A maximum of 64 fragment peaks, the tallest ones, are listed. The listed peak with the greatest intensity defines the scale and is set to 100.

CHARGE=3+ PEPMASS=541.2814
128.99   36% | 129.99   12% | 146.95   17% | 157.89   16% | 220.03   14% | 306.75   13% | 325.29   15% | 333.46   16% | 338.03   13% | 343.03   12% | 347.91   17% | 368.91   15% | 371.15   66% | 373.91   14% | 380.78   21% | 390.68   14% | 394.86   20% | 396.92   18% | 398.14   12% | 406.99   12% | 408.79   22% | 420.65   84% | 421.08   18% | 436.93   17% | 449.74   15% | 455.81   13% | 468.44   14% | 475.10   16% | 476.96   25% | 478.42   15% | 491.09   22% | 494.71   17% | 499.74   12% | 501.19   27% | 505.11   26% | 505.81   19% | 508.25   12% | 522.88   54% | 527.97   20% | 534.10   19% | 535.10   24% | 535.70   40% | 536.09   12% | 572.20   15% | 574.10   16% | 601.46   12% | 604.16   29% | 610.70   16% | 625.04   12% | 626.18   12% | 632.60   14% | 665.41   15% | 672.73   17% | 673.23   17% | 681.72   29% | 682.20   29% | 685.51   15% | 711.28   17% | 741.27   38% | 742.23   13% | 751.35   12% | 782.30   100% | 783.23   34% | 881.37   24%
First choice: (pyro)-QLRGTQDVHETNLK
Conf.: firm, 99%
Modified residues: cyclisation to pyroglutamate on the N-terminus; Mass error: +0.2 ppm; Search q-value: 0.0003
Identified fragments: 782.30 (b(7)), 420.65 (y(7)++), 371.15 (y(6)++), 741.27 (y(6)), 128.99 (y(1)-H2O), 783.23 (b(7) iso1), 681.72 (b(12)++), 604.16 (y(5)), 881.37 (b(8)), 146.95 (y(1)), 574.10 (b(10)++), 475.10 (y(4)), 478.42 (y(8)++), 742.23 (y(6) iso1)

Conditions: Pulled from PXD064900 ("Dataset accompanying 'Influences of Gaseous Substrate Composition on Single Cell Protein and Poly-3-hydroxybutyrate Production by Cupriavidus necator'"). Species of origin: Cupriavidus necator H16. Cupriavidus necator was grown in bioreactors on different H2:CO2 gas ratios (1:1, 3:1, 8:1) to study single cell protein and PHB production. Cell pellets were sampled on days 0, 1 and 7 for label-free proteomics to compare protein expression across gas ratios and time. Conditions of this sample: strain: H16 (ATCC 17699); material: cell pellet; medium: defined minimal medium DSM 55 modified. Digestion of the proteins employed trypsin. Data were collected on Orbitrap Fusion Lumos. Fragment m/z values are accurate only to about 0.5.